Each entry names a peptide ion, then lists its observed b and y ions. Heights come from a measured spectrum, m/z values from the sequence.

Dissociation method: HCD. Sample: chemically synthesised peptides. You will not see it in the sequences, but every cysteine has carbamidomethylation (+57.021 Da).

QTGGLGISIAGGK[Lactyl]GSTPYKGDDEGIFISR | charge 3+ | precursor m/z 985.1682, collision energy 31
175.119 -- 12 <y(1)>
230.114 -- 28 <b(2)>
262.151 -- 20 <y(2)>
287.135 -- 9 <b(3)>
344.156 -- 11 <b(4)>
457.241 -- 14 <b(5)>
514.262 -- 12 <b(6)>
522.303 -- 21 <y(4)>
526.256 -- 1 <y(9)^2+>
618.815 -- 5 <y(11)^2+>
627.346 -- 7 <b(7)>
635.388 -- 5 <y(5)>
692.409 -- 7 <y(6)>
729.383 -- 1 <b(16)^2+>
748.873 -- 26 <y(13)^2+>
821.452 -- 23 <y(7)>
842.912 -- 3 <y(15)^2+>
871.423 -- 13 <y(16)^2+>
936.479 -- 16 <y(8)>
955.521 -- 1 <b(11)>
971.481 -- 9 <y(17)^2+>
999.992 -- 7 <y(18)^2+>
1028.503 -- 67 <y(19)^2+>
1051.505 -- 3 <y(9)>
1064.021 -- 71 <y(20)^2+>
1108.527 -- 44 <y(10)>
1120.563 -- 32 <y(21)^2+>
1164.079 -- 100 <y(22)^2+>
1212.658 -- 1 <b(13)>
1220.621 -- 20 <y(23)^2+>
1236.622 -- 12 <y(11)>
1249.132 -- 46 <y(24)^2+>
1305.674 -- 3 <y(25)^2+>
1334.185 -- 9 <y(26)^2+>
1362.696 -- 25 <y(27)^2+>
1457.759 -- 1 <b(16)>
1496.738 -- 19 <y(13)>
1597.786 -- 7 <y(14)>
1684.818 -- 4 <y(15)>
1717.875 -- 3 <b(18)>
1741.839 -- 7 <y(16)>
1941.955 -- 3 <y(17)>

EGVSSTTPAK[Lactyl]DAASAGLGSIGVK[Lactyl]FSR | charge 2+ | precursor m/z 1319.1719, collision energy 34
175.119 -- 83 <y(1)>
262.151 -- 35 <y(2)>
409.219 -- 33 <y(3)>
609.336 -- 59 <y(4)>
708.404 -- 33 <y(5)>
765.425 -- 98 <y(6)>
1022.563 -- 70 <y(9)>
1192.668 -- 82 <y(11)>
1263.706 -- 70 <y(12)>
1350.738 -- 100 <y(13)>
1421.775 -- 68 <y(14)>
1492.812 -- 78 <y(15)>
1607.839 -- 99 <y(16)>
1976.045 -- 95 <y(19)>

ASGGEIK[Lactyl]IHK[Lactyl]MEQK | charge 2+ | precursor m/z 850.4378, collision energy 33
147.113 -- 40 <y(1)>
159.076 -- 12 <b(2)>
273.119 -- 12 <b(4)>
275.171 -- 23 <y(2)>
402.162 -- 34 <b(5)>
404.214 -- 12 <y(3)>
515.246 -- 15 <b(6)>
535.254 -- 41 <y(4)>
593.318 -- 14 <y(8)^2+>
649.860 -- 13 <y(9)^2+>
715.362 -- 21 <b(7)>
735.371 -- 49 <y(5)>
742.893 -- 10 <y(11)^2+>
771.403 -- 21 <y(12)^2+>
814.919 -- 17 <y(13)^2+>
828.446 -- 10 <b(8)>
872.429 -- 100 <y(6)>
965.505 -- 18 <b(9)>
985.514 -- 44 <y(7)>
1165.621 -- 13 <b(10)>
1185.630 -- 63 <y(8)>
1296.662 -- 9 <b(11)>
1298.714 -- 29 <y(9)>
1425.704 -- 16 <b(12)>
1541.799 -- 9 <y(12)>

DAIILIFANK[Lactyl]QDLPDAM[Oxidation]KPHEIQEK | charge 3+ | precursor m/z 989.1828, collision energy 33
147.113 -- 8 <y(1)>
187.071 -- 25 <b(2)>
300.155 -- 100 <b(3)>
404.214 -- 8 <y(3)>
413.239 -- 68 <b(4)>
517.298 -- 10 <y(4)>
526.324 -- 32 <b(5)>
639.408 -- 4 <b(6)>
646.341 -- 9 <y(5)>
719.853 -- 10 <y(12)^2+>
783.400 -- 4 <y(6)>
880.452 -- 37 <y(7)>
979.501 -- 4 <b(17)^2+>
1008.547 -- 9 <y(8)>
1090.536 -- 12 <y(18)^2+>
1155.583 -- 7 <y(9)>
1164.070 -- 19 <y(19)^2+>
1220.612 -- 10 <y(20)^2+>
1226.620 -- 10 <y(10)>
1341.647 -- 6 <y(11)>
1438.699 -- 27 <y(12)>
1551.784 -- 9 <y(13)>
1666.811 -- 4 <y(14)>

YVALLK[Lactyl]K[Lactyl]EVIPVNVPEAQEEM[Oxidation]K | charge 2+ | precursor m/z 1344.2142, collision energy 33
147.113 -- 11 <y(1)>
263.139 -- 20 <b(2)>
334.176 -- 41 <b(3)>
447.260 -- 30 <b(4)>
560.344 -- 17 <b(5)>
751.329 -- 19 <y(6)>
760.460 -- 31 <b(6)>
960.576 -- 14 <b(7)>
977.424 -- 100 <y(8)>
1076.493 -- 23 <y(9)>
1089.619 -- 41 <b(8)>
1188.688 -- 15 <b(9)>
1386.657 -- 95 <y(12)>
1499.741 -- 17 <y(13)>

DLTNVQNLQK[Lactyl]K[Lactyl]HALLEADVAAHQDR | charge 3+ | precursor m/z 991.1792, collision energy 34
175.119 -- 100 <y(1)>
229.118 -- 64 <b(2)>
330.166 -- 52 <b(3)>
444.209 -- 20 <b(4)>
555.263 -- 23 <y(4)>
697.338 -- 26 <y(6)>
796.406 -- 54 <y(7)>
911.433 -- 42 <y(8)>
982.470 -- 57 <y(9)>
1111.513 -- 30 <y(10)>
1224.597 -- 53 <y(11)>

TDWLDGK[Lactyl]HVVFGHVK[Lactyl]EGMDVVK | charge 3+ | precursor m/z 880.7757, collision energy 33
147.113 -- 84 <y(1)>
173.128 -- 14 <y(3)^2+>
217.082 -- 33 <b(2)>
246.181 -- 44 <y(2)>
345.250 -- 28 <y(3)>
403.161 -- 100 <b(3)>
460.277 -- 10 <y(4)>
489.252 -- 4 <y(8)^2+>
513.238 -- 8 <b(8)^2+>
516.245 -- 16 <b(4)>
538.786 -- 4 <y(9)^2+>
591.317 -- 9 <y(5)>
607.316 -- 14 <y(10)^2+>
631.272 -- 11 <b(5)>
635.827 -- 7 <y(11)^2+>
648.339 -- 31 <y(6)>
709.361 -- 33 <y(12)^2+>
758.895 -- 16 <y(13)^2+>
777.381 -- 27 <y(7)>
782.881 -- 21 <b(13)^2+>
808.429 -- 12 <y(14)^2+>
832.415 -- 8 <b(14)^2+>
876.959 -- 39 <y(15)^2+>
888.410 -- 10 <b(7)>
932.473 -- 13 <b(15)^2+>
977.017 -- 11 <y(16)^2+>
977.497 -- 74 <y(8)>
996.994 -- 13 <b(16)^2+>
1005.527 -- 35 <y(17)^2+>
1025.469 -- 36 <b(8)>
1063.041 -- 49 <y(18)^2+>
1076.566 -- 41 <y(9)>
1091.025 -- 11 <b(18)^2+>
1119.583 -- 35 <y(19)^2+>
1124.537 -- 33 <b(9)>
1148.539 -- 40 <b(19)^2+>
1198.073 -- 9 <b(20)^2+>
1212.623 -- 12 <y(20)^2+>
1213.625 -- 20 <y(10)>
1223.605 -- 32 <b(10)>
1247.607 -- 6 <b(21)^2+>
1270.646 -- 31 <y(11)>
1370.674 -- 16 <b(11)>
1417.714 -- 36 <y(12)>
1427.695 -- 12 <b(12)>
1516.783 -- 31 <y(13)>
1564.754 -- 8 <b(13)>
1615.851 -- 10 <y(14)>

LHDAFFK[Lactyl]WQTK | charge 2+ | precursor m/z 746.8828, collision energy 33
147.113 -- 14 <y(1)>
248.160 -- 23 <y(2)>
251.150 -- 100 <b(2)>
366.177 -- 39 <b(3)>
366.179 -- 39 <b(6)^2+>
376.219 -- 14 <y(3)>
437.214 -- 13 <b(4)>
562.298 -- 37 <y(4)>
584.283 -- 12 <b(5)>
690.341 -- 39 <y(10)^2+>
731.351 -- 8 <b(6)>
762.414 -- 20 <y(5)>
909.483 -- 23 <y(6)>
931.467 -- 14 <b(7)>
1056.551 -- 18 <y(7)>
1117.547 -- 9 <b(8)>
1127.588 -- 30 <y(8)>
1242.615 -- 73 <y(9)>
1245.605 -- 4 <b(9)>
1379.674 -- 3 <y(10)>

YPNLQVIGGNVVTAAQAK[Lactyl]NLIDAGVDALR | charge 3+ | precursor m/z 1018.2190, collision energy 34
175.119 -- 71 <y(1)>
288.203 -- 18 <y(2)>
359.240 -- 31 <y(3)>
474.267 -- 18 <y(4)>
578.820 -- 20 <y(11)^2+>
616.309 -- 15 <b(5)>
630.357 -- 31 <y(6)>
701.394 -- 66 <y(7)>
715.377 -- 34 <b(6)>
816.421 -- 51 <y(8)>
828.461 -- 24 <b(7)>
885.483 -- 13 <b(8)>
929.505 -- 66 <y(9)>
1042.589 -- 23 <y(10)>
1056.547 -- 39 <b(10)>
1155.616 -- 37 <b(11)>
1156.632 -- 100 <y(11)>
1356.748 -- 29 <y(12)>
1427.785 -- 30 <y(13)>